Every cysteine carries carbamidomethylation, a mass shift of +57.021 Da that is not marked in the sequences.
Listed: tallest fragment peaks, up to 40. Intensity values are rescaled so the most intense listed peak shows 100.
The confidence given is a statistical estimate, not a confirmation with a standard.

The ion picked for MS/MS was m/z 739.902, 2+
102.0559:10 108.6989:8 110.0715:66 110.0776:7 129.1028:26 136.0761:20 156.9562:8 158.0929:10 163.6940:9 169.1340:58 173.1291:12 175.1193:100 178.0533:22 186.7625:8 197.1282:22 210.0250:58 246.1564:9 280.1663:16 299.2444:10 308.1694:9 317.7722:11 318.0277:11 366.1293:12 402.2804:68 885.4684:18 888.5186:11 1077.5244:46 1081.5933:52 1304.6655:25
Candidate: YDSVIRDIDVKR - 0.90
Chemical formula: C64H107N19O21 | Calculated mass: 1477.7889 Da | Backbone bonds with an ion: 3 of 11 | Organism: Leishmania tarentolae | Neutral mass: 1477.789 Da | Stretches of unproven order: Y1-S3, V4-D9, V10-K11
Ion assignments: y1 at 175.1193; y3 at 402.2804; b3 at 366.1293; b9 at 1077.5244; b11 at 1304.6655; y1-17 at 158.0929; immonium Y at 136.0761

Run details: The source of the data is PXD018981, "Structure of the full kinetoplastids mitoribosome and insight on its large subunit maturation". The study covers Leishmania tarentolae and Trypanosoma cruzi cruzi. Digestion enzyme: trypsin. Run on Q Exactive, fragmented with HCD.